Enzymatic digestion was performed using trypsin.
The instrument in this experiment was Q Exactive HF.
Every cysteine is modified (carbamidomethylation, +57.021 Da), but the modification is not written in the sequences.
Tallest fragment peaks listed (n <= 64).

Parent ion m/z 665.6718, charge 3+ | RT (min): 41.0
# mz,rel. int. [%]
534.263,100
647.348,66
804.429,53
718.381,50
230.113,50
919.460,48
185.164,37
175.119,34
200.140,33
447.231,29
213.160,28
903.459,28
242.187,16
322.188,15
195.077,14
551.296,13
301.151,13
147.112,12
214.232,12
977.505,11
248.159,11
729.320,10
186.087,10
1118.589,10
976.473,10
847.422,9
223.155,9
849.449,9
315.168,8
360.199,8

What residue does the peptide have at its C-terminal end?
Arginine, R.

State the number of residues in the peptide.
19 amino acid residues.

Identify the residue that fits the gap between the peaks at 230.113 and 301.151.
Spacing 71.038 -> alanine (A), residue mass 71.037.

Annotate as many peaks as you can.
- y1+, 175.119
- y3+, 360.199
- y4+, 447.231
- y5+, 534.263
- y6+, 647.348
- y7+, 718.381
- y9+, 903.459
- b2+, 230.113
- b3+, 301.151
- b5+, 551.296
- b8+, 849.449
- y6-H2O++, 315.168
- internal-AN, 186.087
- internal-ALH, 322.188

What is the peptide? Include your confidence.
TQALHIANQDGQAISSGQR
Confidence: secure
Not ruled out: none in contention

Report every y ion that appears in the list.
y1, y3, y4, y5, y6, y7 and y9.

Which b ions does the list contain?
b2, b3, b5 and b8.